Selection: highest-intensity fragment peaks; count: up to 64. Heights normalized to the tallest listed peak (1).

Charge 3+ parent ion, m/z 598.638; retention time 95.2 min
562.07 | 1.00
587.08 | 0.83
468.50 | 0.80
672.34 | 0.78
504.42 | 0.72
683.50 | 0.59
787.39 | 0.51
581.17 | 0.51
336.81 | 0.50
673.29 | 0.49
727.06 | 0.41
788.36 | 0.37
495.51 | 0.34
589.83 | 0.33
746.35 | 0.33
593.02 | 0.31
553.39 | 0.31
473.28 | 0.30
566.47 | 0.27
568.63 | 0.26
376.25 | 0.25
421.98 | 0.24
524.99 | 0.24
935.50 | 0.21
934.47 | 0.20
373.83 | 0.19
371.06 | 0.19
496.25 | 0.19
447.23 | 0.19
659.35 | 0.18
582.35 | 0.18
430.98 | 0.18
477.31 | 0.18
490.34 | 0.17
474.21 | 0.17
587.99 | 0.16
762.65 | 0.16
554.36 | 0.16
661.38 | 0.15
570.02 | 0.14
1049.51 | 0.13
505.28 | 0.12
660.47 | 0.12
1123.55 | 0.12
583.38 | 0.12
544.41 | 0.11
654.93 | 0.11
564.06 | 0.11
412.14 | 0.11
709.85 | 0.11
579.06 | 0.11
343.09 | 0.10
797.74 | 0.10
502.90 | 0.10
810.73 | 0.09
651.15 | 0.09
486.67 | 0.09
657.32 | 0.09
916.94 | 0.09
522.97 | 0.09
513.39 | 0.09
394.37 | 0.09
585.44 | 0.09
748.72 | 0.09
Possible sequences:
1. DK[TMT6plex]WSNFDPTGLER [98%]
PTMs: a TMT 6/10/11-plex tag on K2
Molecular formula: C77[13C]4H121N20[15N]O25
Theoretical neutral mass: 1792.8947 Da
Cleavages seen: 7 of 12
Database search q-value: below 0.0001
Stretches of unproven order: D1-K2, P8-E12
Peak assignments: 672.34 y6, 336.81 y6^2, 787.39 y7, 394.37 y7^2, 934.47 y8, 524.99 y9^2, 473.28 b2, 659.35 b3, 746.35 b4, 373.83 b4^2, 430.98 b5^2, 504.42 b6^2, 562.07 b7^2, 810.73 b12^2, 593.02 precursor-18^3

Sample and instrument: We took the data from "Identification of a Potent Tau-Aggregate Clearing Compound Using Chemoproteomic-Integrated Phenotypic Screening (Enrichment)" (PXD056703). Organism: Homo sapiens. The sample: strain: SH-SY5Y; material: cell lysate; extract: streptavidin enrichment of probe-labelled proteins. The peptides result from digestion with trypsin. Setup: Orbitrap Fusion Lumos, CID. The fragment scans are low resolution (about ±0.5 m/z).